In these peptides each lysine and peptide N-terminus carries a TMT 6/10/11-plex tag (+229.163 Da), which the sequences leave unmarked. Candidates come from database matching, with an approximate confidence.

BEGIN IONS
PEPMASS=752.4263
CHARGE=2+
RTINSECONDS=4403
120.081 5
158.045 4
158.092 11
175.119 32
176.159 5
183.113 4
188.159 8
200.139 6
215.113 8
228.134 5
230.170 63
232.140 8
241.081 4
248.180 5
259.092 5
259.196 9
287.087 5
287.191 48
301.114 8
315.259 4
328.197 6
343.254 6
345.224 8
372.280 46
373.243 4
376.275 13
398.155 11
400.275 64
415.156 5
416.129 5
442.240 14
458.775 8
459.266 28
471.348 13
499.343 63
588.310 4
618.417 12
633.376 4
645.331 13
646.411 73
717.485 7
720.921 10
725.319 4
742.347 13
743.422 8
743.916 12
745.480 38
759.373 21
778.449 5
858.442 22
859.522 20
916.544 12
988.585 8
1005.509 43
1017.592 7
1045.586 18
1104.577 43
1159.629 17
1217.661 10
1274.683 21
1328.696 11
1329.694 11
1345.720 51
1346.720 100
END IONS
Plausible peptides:
- GIVFVNGENLGR | near certain
Modifications: only the fixed ones
Molecular formula: C64[13C]4H111N18[15N]O19
Monoisotopic mass: 1502.8408 Da
Bond coverage: 11 of 11
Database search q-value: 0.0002
Organism: Drosophila melanogaster
Precursor neutral mass: 1502.838 Da
Peak labels:
ion	m/z
y1	175.12
y2	232.14
y3	345.22
y4	459.27
y5	588.31
y6	645.33
y7	759.37
y8	858.44
y9	1005.51
y10	1104.58
y11	1217.66
b1	287.19
b2	400.28
b3	499.34
b4	646.41
b5	745.48
b6	859.52
b7	916.54
b8	1045.59
b9	1159.63
y1-NH3	158.09
y2-NH3	215.11
y3-NH3	328.20
y4-NH3	442.24
y7-NH3	742.35
a1	259.20
a2	372.28
a3	471.35
a4	618.42
a5	717.49
a8	1017.59
precursor-H2O 2+	743.42
precursor-NH3 2+	743.92
NL-CO internal	200.14
NL internal	228.13
NGE internal	301.11
NGEN internal	415.16
F immonium	120.08
tag ion	230.17

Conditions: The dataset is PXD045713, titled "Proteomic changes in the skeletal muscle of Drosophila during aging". Species sampled: Drosophila melanogaster. Recorded for this sample: run type: fraction series; strain: w1118; material: thorax (skeletal muscle), male; mixed conditions: age 1 week and 8 weeks; fraction: 1. Digest: trypsin. Spectra were recorded on Orbitrap Fusion using HCD fragmentation.